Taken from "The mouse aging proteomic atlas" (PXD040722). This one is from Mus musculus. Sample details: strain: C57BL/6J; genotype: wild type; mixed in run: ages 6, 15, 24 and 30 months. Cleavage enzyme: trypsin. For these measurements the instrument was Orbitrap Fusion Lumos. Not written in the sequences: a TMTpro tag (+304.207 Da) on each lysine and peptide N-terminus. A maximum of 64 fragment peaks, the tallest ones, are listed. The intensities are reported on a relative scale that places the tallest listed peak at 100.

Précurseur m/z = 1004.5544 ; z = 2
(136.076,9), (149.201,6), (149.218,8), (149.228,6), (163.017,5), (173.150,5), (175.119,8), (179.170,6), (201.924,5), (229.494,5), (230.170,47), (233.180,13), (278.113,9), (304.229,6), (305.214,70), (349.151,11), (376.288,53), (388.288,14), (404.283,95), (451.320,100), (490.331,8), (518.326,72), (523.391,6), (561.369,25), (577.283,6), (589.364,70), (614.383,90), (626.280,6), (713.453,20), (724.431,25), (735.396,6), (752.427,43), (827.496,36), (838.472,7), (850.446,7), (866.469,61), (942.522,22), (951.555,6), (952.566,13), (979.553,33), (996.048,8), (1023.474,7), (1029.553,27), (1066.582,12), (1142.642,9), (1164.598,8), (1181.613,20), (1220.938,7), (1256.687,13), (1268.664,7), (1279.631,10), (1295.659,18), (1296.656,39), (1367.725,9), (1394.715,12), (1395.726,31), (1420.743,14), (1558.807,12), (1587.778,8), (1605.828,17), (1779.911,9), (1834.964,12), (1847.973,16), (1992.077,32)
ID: VNAYNLSDNVYK, 99%
Modifications: only the fixed ones
Formula: C78[13C]14H144N18[15N]4O27
Mass error: +1.0 ppm
Explained intensity: 71%
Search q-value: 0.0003
Fragment matches:
136.076 → immonium Y
278.113 → int. YN
305.214 → cleaved tag
349.151 → int. NAY
376.288 → a1
404.283 → b1
451.320 → y1
490.331 → a2
518.326 → b2
561.369 → a3
589.364 → b3
614.383 → y2
713.453 → y3
724.431 → a4
735.396 → b4-NH3
752.427 → b4
827.496 → y4
838.472 → a5
866.469 → b5
942.522 → y5
951.555 → a6
979.553 → b6
996.048 → prec-NH3 2+
1029.553 → y6
1066.582 → b7
1142.642 → y7
1181.613 → b8
1256.687 → y8
1295.659 → b9
1394.715 → b10